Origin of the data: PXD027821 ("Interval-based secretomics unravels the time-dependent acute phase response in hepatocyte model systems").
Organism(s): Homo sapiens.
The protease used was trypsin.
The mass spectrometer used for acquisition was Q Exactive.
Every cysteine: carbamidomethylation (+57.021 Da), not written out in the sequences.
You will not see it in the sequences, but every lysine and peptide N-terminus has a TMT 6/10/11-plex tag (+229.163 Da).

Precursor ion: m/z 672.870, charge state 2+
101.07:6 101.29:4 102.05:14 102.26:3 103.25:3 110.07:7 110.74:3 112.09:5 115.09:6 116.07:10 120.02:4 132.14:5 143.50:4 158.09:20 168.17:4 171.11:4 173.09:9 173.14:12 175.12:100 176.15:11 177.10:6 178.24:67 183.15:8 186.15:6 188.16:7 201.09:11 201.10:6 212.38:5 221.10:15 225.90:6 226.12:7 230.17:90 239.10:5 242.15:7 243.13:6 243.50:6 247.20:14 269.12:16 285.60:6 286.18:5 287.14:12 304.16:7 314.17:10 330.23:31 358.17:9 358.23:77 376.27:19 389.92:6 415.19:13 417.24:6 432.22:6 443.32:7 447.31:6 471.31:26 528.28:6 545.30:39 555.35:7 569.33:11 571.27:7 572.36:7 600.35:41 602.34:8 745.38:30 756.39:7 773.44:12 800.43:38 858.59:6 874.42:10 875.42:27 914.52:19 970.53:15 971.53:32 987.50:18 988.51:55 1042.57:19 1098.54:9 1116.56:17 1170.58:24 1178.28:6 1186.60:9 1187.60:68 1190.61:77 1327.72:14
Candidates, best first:
* QLEAELGAER: 0.99
Modifications: only the fixed ones; Formula: C54[13C]4H98N15[15N]O20; Explained intensity: 46%; Bonds covered: 8 of 9; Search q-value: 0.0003; Source protein: Sepiapterin reductase (SPR, P35270); Location: 49-58; Neutral mass: 1343.725 Da; Stretches of unproven order: A4-E5
Annotated peaks: 175.12: y_1; 304.16: y_2; 432.22: y_4; 545.30: y_5; 745.38: y_7; 874.42: y_8; 987.50: y_9; 358.23: b_1; 471.31: b_2; 600.35: b_3; 800.43: b_5; 970.53: b_7; 158.09: y_1-NH3; 287.14: y_2-NH3; 358.17: y_3-NH3; 415.19: y_4-NH3; 528.28: y_5-NH3; 330.23: a_1; 443.32: a_2; 572.36: a_3; 242.15: int LGA; 314.17: int LEA; 101.07: Q immonium; 102.05: E immonium; 112.09: R-NH3 immonium; 230.17: intact tag